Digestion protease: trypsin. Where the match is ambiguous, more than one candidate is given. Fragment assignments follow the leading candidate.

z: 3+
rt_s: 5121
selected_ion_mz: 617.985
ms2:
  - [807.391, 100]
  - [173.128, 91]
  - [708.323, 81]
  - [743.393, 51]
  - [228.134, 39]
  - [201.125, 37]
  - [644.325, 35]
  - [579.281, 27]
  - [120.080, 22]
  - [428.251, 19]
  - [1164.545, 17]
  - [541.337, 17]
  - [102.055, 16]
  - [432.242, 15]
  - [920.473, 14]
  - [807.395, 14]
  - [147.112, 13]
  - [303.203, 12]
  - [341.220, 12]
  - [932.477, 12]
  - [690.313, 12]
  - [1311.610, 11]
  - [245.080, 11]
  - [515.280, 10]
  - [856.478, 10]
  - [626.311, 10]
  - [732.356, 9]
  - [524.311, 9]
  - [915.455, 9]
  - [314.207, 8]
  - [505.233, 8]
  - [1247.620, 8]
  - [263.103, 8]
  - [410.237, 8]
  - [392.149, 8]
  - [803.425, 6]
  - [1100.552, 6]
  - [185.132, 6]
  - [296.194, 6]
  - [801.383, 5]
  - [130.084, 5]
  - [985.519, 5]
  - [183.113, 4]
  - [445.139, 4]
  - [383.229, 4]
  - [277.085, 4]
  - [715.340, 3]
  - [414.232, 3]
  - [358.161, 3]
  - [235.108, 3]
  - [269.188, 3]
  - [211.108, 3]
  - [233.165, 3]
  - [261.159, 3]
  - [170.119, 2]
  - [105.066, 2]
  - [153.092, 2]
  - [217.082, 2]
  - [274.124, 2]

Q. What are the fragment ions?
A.
102.055 immonium E
120.080 immonium F
130.084 y1-NH3
147.112 y1
173.128 a2
183.113 b2-H2O
201.125 b2
228.134 int LN
233.165 int IF-CO
235.108 int FD-CO
261.159 int IF
263.103 int FD
277.085 int EM(ox)
296.194 b3-H2O
303.203 y3
314.207 b3
341.220 int ILN
358.161 int DEI
410.237 b4-H2O
414.232 y4-H2O
428.251 b4
432.242 y4
505.233 int IFDE
515.280 y5-CH4SO
524.311 b5-NH3
541.337 b5
579.281 y5
644.325 y6-CH4SO
690.313 y6-H2O
708.323 y6
743.393 y7-CH4SO
803.425 b7
807.391 y7
856.478 y8-CH4SO
915.455 b8-NH3
920.473 y8
932.477 b8
985.519 y9-CH4SO
1100.552 y10-CH4SO
1164.545 y10
1247.620 y11-CH4SO
1311.610 y11

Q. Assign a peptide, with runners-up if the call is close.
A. SILNIFDEIVEM(ox)EGVK
Confidence in the match: 0.99